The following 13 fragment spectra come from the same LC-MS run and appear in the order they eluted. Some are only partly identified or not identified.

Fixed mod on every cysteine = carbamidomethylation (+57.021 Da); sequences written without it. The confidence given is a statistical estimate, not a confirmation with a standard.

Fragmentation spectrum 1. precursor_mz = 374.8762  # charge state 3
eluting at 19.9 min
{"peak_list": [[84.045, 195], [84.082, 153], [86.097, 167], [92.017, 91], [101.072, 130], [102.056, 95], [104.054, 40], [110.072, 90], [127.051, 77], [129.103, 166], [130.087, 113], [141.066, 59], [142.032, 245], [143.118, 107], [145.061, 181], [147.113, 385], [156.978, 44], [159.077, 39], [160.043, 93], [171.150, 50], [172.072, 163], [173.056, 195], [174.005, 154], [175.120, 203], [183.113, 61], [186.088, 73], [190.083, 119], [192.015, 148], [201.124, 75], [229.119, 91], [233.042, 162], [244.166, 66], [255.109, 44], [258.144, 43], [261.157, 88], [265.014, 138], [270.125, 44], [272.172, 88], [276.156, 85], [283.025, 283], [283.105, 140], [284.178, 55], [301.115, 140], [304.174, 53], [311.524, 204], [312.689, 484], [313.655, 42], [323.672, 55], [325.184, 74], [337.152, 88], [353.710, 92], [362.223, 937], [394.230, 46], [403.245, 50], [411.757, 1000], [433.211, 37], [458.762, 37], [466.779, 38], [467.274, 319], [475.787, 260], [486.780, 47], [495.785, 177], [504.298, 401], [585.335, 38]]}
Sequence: N(+0.98)GQVVGHVRR 99%
Ions assigned:
m/z 84.045: Imm-Q-NH3
m/z 101.072: Imm-Q
m/z 110.072: Imm-H
m/z 145.061: a2
m/z 173.056: b2
m/z 175.120: y1
m/z 186.088: int GQ
m/z 283.105: b3-H2O
m/z 284.178: y4++
m/z 301.115: b3
m/z 304.174: y5-NH3++
m/z 312.689: y5++
m/z 353.710: y6-NH3++
m/z 362.223: y6++
m/z 403.245: y7-NH3++
m/z 411.757: y7++
m/z 467.274: y8-NH3++
m/z 475.787: y8++
m/z 495.785: y9-NH3++
m/z 504.298: y9++

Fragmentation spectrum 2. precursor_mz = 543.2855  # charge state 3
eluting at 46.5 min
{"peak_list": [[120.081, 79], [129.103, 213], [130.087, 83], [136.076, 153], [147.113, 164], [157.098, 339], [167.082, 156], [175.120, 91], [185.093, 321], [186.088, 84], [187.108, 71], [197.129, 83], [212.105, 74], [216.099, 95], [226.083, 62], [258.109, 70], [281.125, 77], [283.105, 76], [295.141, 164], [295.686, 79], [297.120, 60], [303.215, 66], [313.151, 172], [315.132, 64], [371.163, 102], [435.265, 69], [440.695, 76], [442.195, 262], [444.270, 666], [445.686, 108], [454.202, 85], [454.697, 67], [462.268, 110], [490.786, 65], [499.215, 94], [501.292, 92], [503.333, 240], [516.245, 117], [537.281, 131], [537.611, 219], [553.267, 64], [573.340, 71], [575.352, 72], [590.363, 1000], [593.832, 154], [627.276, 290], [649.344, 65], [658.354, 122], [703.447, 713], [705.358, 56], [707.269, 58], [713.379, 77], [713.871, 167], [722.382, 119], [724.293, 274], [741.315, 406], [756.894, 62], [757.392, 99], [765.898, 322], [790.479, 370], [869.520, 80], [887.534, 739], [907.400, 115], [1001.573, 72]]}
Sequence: PSQEGQNPSLSSIRK 99%
Ions assigned:
m/z 129.103: y1-H2O
m/z 130.087: y1-NH3
m/z 147.113: y1
m/z 157.098: a2
m/z 167.082: b2-H2O
m/z 185.093: b2
m/z 186.088: int GQ
m/z 212.105: int NP
m/z 216.099: int SQ
m/z 258.109: int QE
m/z 295.141: b3-H2O
m/z 295.686: y5++
m/z 297.120: int QEG-H2O
m/z 303.215: y2
m/z 313.151: b3
m/z 315.132: int QEG
m/z 435.265: y8-H2O++
m/z 442.195: b4
m/z 444.270: y8++
m/z 499.215: b5
m/z 501.292: y9++
m/z 503.333: y4
m/z 537.281: precursor-H2O+++
m/z 537.611: precursor-NH3+++
m/z 573.340: y5-NH3
m/z 590.363: y5
m/z 593.832: y11++
m/z 627.276: b6
m/z 649.344: y12-H2O++
m/z 658.354: y12++
m/z 703.447: y6
m/z 713.379: y13-H2O++
m/z 713.871: y13-NH3++
m/z 722.382: y13++
m/z 724.293: b7-NH3
m/z 741.315: b7
m/z 756.894: y14-H2O++
m/z 757.392: y14-NH3++
m/z 765.898: y14++
m/z 790.479: y7
m/z 869.520: y8-H2O
m/z 887.534: y8
m/z 907.400: b9-H2O
m/z 1001.573: y9

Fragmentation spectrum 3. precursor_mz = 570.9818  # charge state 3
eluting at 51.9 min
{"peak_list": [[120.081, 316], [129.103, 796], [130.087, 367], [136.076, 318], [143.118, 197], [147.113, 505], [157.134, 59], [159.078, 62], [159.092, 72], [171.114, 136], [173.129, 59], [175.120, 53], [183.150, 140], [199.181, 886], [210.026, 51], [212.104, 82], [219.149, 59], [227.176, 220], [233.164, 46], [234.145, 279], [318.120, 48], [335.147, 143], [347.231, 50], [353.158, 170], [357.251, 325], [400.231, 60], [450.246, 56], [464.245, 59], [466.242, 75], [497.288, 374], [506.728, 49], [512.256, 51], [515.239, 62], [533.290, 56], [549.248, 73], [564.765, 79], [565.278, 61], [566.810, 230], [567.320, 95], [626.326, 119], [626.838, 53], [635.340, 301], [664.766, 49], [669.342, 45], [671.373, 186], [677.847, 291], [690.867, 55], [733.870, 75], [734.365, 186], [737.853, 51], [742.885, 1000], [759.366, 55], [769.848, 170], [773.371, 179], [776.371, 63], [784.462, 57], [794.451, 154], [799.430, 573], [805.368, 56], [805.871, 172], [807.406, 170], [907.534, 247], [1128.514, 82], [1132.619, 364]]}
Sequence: ILSQHPNHLQ(+0.98)GQPIK 65%; or ILSQHPNHLQGQ(+0.98)PIK 35%
Positional isomers that this scan does not fully resolve.
Ions assigned (best match):
m/z 129.103: y1-H2O
m/z 130.087: y1-NH3
m/z 147.113: y1
m/z 199.181: a2
m/z 212.104: int PN
m/z 227.176: b2
m/z 335.147: int SQH-H2O
m/z 353.158: int SQH
m/z 357.251: y3
m/z 464.245: b8++
m/z 466.242: int LSQH
m/z 533.290: y14+++
m/z 566.810: y10++
m/z 635.340: y11++
m/z 669.342: b12-NH3++
m/z 671.373: y6
m/z 677.847: b12++
m/z 742.885: y13++
m/z 784.462: y7
m/z 799.430: y14++
m/z 1132.619: y10

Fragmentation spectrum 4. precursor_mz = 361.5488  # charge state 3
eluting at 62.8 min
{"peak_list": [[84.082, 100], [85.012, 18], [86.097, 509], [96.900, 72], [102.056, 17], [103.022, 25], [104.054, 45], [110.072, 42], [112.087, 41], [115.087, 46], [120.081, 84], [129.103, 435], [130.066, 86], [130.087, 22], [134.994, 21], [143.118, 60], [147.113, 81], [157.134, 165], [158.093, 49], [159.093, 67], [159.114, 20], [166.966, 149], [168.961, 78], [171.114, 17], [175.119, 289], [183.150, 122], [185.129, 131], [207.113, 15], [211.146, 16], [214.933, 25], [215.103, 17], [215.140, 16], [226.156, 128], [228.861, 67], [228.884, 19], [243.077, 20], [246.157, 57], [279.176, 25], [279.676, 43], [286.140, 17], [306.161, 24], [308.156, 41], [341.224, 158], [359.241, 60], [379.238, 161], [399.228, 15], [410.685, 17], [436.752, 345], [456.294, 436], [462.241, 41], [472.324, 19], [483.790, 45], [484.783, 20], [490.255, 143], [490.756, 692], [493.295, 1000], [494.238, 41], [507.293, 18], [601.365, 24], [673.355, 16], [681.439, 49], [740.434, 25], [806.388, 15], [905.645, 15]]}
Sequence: PLDRELIAR 99%
Ions assigned:
m/z 86.097: Imm-L/I
m/z 102.056: Imm-E
m/z 112.087: Imm-R-NH3
m/z 157.134: int IA-CO
m/z 158.093: y1-NH3
m/z 175.119: y1
m/z 183.150: a2
m/z 185.129: int IA
m/z 211.146: b2
m/z 246.157: y2
m/z 306.161: b5++
m/z 359.241: y3
m/z 379.238: y6++
m/z 436.752: y7++
m/z 472.324: y4
m/z 484.783: y8-NH3++
m/z 493.295: y8++
m/z 601.365: y5

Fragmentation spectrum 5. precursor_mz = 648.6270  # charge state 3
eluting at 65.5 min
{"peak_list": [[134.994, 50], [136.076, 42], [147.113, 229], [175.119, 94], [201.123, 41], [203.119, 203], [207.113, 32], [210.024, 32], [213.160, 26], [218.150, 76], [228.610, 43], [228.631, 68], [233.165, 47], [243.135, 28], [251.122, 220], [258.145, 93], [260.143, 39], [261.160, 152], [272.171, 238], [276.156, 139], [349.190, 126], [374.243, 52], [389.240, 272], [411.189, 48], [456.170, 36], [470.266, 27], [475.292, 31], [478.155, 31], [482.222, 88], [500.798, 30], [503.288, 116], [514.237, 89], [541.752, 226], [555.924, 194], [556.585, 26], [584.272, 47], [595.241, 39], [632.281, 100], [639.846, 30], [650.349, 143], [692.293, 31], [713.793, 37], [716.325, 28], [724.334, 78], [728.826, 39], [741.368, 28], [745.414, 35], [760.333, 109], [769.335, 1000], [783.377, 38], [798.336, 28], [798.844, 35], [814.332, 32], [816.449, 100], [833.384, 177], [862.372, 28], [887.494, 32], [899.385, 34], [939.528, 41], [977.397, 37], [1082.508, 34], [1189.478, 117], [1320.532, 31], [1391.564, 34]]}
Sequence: FMKPGGEN(+0.98)SRDYPDMAK 98%
Ions assigned:
m/z 136.076: Imm-Y
m/z 147.113: y1
m/z 201.123: y2-NH3
m/z 218.150: y2
m/z 251.122: a2
m/z 260.143: int MK
m/z 349.190: y3
m/z 456.170: int PGGEN(+0.98)
m/z 541.752: y9++
m/z 555.924: y15+++
m/z 724.334: y6
m/z 760.333: y14-H2O++
m/z 769.335: y14++
m/z 798.336: b14++
m/z 798.844: b14++ 13C
m/z 833.384: y15++
m/z 862.372: b8
m/z 899.385: b16++
m/z 1082.508: y9

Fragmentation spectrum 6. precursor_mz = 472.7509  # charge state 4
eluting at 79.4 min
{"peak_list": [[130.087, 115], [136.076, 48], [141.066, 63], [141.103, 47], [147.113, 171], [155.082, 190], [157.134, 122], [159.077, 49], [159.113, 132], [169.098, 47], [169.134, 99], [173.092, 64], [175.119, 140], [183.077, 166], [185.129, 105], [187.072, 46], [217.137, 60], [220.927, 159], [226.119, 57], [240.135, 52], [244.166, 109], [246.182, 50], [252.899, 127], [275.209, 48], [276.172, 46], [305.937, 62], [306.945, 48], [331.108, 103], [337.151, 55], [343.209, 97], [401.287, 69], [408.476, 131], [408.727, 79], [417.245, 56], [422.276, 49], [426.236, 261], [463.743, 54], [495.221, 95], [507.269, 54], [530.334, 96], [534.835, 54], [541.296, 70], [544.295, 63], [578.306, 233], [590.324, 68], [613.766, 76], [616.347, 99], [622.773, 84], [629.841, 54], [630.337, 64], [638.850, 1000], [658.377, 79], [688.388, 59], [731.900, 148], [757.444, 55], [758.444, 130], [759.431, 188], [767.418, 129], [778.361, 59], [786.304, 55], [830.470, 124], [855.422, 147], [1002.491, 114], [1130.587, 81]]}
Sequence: Q(+0.98)AGPASVPLRTEEEFKK 95%
Ions assigned:
m/z 130.087: y1-NH3
m/z 147.113: y1
m/z 173.092: a2
m/z 183.077: b2-H2O
m/z 226.119: int AGP
m/z 275.209: y2
m/z 337.151: b4-H2O
m/z 408.476: y14++++
m/z 408.727: y14++++ 13C
m/z 422.276: y3
m/z 426.236: y10+++
m/z 495.221: b6-H2O
m/z 544.295: y14+++
m/z 590.324: y9++
m/z 629.841: y10-H2O++
m/z 630.337: y10-NH3++
m/z 638.850: y10++
m/z 688.388: y11++
m/z 731.900: y12++
m/z 767.418: y13++

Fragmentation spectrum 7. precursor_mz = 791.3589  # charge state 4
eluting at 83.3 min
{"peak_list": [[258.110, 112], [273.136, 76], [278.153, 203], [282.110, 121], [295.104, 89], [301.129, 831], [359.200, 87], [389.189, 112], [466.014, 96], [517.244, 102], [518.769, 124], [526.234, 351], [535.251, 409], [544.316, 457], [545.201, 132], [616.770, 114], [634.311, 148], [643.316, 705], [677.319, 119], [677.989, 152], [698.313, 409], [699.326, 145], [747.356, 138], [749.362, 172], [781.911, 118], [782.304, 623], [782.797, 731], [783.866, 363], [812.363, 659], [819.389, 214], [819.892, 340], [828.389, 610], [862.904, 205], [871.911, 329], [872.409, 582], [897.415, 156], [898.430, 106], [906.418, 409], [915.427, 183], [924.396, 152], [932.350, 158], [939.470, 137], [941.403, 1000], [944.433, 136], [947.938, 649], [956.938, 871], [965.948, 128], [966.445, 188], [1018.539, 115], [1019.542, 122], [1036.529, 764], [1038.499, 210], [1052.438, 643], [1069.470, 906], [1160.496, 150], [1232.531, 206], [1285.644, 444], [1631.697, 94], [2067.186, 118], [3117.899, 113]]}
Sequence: YHGDSVARLGTQPDSASSTYQENYEQMK 99%
Ions assigned:
m/z 258.110: int QE
m/z 273.136: a2
m/z 278.153: y2
m/z 301.129: b2
m/z 389.189: y3-NH3
m/z 517.244: y4-H2O
m/z 526.234: y8-H2O++
m/z 535.251: y4
m/z 616.770: y9++
m/z 634.311: b12-H2O++
m/z 643.316: b12++
m/z 698.313: y5
m/z 749.362: b14++
m/z 783.866: b15-H2O++
m/z 812.363: y6
m/z 819.389: b16-H2O++
m/z 819.892: b16-NH3++
m/z 828.389: b16++
m/z 862.904: b17-H2O++
m/z 871.911: b17++
m/z 872.409: b17++ 13C
m/z 897.415: y24+++
m/z 906.418: b18-H2O++
m/z 915.427: b18++
m/z 941.403: y7
m/z 956.938: b19-H2O++
m/z 965.948: b19++
m/z 966.445: b19++ 13C
m/z 1038.499: b10-H2O
m/z 1052.438: y8-NH3
m/z 1069.470: y8
m/z 1232.531: y9
m/z 1285.644: b12

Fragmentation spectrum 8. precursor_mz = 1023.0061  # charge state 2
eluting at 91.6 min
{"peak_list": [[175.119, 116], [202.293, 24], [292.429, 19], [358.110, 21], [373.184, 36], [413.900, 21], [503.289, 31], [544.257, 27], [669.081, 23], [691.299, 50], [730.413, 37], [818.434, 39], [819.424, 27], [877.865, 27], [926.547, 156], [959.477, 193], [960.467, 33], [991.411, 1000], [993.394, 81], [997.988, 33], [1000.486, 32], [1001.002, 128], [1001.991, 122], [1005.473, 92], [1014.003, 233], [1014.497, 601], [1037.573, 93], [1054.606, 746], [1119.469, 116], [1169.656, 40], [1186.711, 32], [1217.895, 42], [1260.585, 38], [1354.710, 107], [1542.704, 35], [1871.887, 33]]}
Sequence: MSMANRGQN(+0.98)QPVLNITNR 90%
Ions assigned:
m/z 175.119: y1
m/z 373.184: y3-NH3
m/z 503.289: y4
m/z 691.299: b6
m/z 730.413: y6
m/z 926.547: y8
m/z 991.411: b9
m/z 1014.003: precursor-H2O++
m/z 1014.497: precursor-NH3++
m/z 1037.573: y9-NH3
m/z 1054.606: y9
m/z 1119.469: b10
m/z 1354.710: y12
m/z 1542.704: b14

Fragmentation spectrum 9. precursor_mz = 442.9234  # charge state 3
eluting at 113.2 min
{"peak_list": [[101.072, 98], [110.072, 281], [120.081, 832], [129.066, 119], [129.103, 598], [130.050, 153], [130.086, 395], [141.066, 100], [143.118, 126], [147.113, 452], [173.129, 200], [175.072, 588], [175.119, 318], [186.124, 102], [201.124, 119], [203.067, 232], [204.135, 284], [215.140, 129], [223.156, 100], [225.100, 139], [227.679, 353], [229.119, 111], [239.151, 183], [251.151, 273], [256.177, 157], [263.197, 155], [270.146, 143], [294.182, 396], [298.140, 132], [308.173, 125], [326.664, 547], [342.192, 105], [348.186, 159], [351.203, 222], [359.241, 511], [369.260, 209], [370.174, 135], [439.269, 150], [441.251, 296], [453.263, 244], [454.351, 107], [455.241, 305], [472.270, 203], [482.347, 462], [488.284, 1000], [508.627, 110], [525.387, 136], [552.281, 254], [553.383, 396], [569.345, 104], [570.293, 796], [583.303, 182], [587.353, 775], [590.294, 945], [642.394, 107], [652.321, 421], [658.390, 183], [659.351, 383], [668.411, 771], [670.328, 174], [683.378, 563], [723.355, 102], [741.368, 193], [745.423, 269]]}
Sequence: VRLLADPT(-18.01)GAFGK 85%
Ions assigned:
m/z 120.081: Imm-F
m/z 129.103: y1-H2O
m/z 130.086: y1-NH3
m/z 147.113: y1
m/z 186.124: y2-H2O
m/z 204.135: y2
m/z 239.151: b2-NH3
m/z 256.177: b2
m/z 351.203: y3
m/z 369.260: b3
m/z 453.263: b9++
m/z 454.351: a4
m/z 482.347: b4
m/z 525.387: a5
m/z 553.383: b5
m/z 659.351: y7
m/z 668.411: b6

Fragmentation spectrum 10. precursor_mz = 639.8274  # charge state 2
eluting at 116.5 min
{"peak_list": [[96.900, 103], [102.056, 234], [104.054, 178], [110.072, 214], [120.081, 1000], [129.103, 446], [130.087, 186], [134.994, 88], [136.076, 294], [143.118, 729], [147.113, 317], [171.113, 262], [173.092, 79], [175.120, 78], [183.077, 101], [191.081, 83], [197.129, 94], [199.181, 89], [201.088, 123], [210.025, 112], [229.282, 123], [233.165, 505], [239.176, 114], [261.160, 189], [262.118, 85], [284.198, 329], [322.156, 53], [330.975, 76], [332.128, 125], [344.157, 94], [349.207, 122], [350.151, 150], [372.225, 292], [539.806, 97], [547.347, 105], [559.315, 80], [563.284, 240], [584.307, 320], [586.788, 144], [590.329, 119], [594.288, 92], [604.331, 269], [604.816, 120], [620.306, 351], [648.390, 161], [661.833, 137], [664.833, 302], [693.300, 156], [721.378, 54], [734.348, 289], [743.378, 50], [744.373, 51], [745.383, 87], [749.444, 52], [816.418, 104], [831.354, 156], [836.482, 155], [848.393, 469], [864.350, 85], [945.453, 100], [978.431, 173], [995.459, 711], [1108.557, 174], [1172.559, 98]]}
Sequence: GIIFNNGPTW(+31.99)K 85%
Ions assigned:
m/z 120.081: Imm-F
m/z 129.103: y1-H2O
m/z 130.087: y1-NH3
m/z 143.118: a2
m/z 147.113: y1
m/z 171.113: b2
m/z 233.165: int IF-CO
m/z 261.160: int IF
m/z 262.118: int FN
m/z 284.198: b3
m/z 563.284: y4
m/z 620.306: y5
m/z 734.348: y6
m/z 848.393: y7
m/z 978.431: y8-NH3
m/z 995.459: y8

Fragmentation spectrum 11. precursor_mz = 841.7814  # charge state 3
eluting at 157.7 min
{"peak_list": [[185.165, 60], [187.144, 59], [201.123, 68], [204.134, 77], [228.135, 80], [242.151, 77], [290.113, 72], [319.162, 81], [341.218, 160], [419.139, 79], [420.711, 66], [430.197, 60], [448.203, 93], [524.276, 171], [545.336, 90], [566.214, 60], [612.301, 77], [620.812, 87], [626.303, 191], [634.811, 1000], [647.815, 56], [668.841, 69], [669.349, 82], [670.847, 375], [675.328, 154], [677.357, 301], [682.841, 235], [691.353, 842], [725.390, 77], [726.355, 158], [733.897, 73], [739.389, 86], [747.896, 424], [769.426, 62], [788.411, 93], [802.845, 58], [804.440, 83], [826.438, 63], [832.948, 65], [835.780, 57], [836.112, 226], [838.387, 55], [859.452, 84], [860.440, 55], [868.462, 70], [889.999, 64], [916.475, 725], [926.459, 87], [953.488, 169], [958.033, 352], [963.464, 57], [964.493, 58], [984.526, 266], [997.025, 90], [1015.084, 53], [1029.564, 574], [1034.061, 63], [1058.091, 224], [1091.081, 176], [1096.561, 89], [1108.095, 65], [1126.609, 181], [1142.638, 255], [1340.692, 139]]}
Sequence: FRGHLDNISNNLLIGAINIEN(+0.98)GK 98%
Ions assigned:
m/z 201.123: int IS
m/z 204.134: y2
m/z 228.135: int NI
m/z 242.151: int IGA
m/z 319.162: y3
m/z 341.218: int NLL
m/z 420.711: b7++
m/z 430.197: y4-H2O
m/z 448.203: y4
m/z 626.303: b11-NH3++
m/z 634.811: b11++
m/z 675.328: y6
m/z 682.841: b12-NH3++
m/z 691.353: b12++
m/z 726.355: b6
m/z 733.897: y14-NH3++
m/z 739.389: b13-NH3++
m/z 747.896: b13++
m/z 788.411: y7
m/z 804.440: b14++
m/z 832.948: b15++
m/z 835.780: precursor-H2O+++
m/z 836.112: precursor-NH3+++
m/z 859.452: y8
m/z 868.462: b16++
m/z 916.475: y9
m/z 953.488: b8
m/z 1029.564: y10
m/z 1142.638: y11

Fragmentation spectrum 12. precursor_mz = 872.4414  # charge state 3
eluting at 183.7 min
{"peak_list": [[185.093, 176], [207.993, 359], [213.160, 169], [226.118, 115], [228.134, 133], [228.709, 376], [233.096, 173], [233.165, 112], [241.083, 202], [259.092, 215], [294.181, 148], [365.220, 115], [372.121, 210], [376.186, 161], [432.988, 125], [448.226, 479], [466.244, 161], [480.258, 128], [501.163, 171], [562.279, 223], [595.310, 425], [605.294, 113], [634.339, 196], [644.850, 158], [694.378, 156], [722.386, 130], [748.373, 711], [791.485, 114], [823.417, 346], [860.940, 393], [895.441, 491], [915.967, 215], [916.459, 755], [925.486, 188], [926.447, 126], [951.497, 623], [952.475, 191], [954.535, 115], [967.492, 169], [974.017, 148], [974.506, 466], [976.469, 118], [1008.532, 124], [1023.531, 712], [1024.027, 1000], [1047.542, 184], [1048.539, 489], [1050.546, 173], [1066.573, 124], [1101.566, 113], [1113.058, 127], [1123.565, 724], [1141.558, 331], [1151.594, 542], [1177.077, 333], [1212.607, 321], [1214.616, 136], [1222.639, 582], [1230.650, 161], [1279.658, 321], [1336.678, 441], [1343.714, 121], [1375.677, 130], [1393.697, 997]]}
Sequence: LHGGTPANFLDVGGGATVQQ(+0.98)VTEAFK 85%; or LHGGTPANFLDVGGGATVQ(+0.98)QVTEAFK 10%
Positional isomers that this scan does not fully resolve.
Ions assigned (best match):
m/z 228.134: int VQ
m/z 294.181: y2
m/z 365.220: y3
m/z 376.186: int FLD
m/z 448.226: b9++
m/z 466.244: b5
m/z 562.279: b11++
m/z 595.310: y5
m/z 634.339: b7
m/z 694.378: y6
m/z 748.373: b8
m/z 823.417: y7
m/z 860.940: y17++
m/z 895.441: b9
m/z 925.486: y18-H2O++
m/z 952.475: b20-H2O++
m/z 1008.532: b10
m/z 1050.546: y9
m/z 1123.565: b11
m/z 1151.594: y10
m/z 1222.639: b12
m/z 1279.658: b13
m/z 1336.678: b14
m/z 1375.677: b15-H2O
m/z 1393.697: b15

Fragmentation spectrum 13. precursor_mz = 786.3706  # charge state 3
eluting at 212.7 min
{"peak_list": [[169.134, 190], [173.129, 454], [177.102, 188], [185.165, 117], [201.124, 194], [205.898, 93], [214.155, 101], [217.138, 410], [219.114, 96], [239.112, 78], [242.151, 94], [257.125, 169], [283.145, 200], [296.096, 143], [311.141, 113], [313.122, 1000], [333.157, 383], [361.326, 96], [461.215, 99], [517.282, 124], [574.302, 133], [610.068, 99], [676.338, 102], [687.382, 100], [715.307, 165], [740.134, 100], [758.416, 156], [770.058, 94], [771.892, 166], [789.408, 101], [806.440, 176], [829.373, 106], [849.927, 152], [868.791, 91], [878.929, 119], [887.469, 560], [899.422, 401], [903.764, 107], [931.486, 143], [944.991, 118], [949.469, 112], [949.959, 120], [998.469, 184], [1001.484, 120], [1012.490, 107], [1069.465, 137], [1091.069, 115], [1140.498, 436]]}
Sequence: GFQQILAGEYDHLPEQAFYM 90%
Ions assigned:
m/z 177.102: a2
m/z 242.151: int LAG
m/z 313.122: y2
m/z 333.157: b3
m/z 461.215: b4
m/z 517.282: int FQQI
m/z 574.302: b5
m/z 687.382: b6
m/z 758.416: b7
m/z 949.469: b17++
m/z 998.469: y8

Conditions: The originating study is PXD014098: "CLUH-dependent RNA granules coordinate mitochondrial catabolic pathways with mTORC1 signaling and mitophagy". The biological source of the sample is Mus musculus. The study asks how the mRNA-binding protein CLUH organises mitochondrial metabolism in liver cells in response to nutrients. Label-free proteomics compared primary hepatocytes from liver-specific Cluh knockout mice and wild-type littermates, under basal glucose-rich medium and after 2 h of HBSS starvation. The sample: material: primary hepatocytes; genotype: liver-specific Cluh knockout. The digestion used trypsin. The instrument in this experiment was Q Exactive; ions were fragmented by HCD.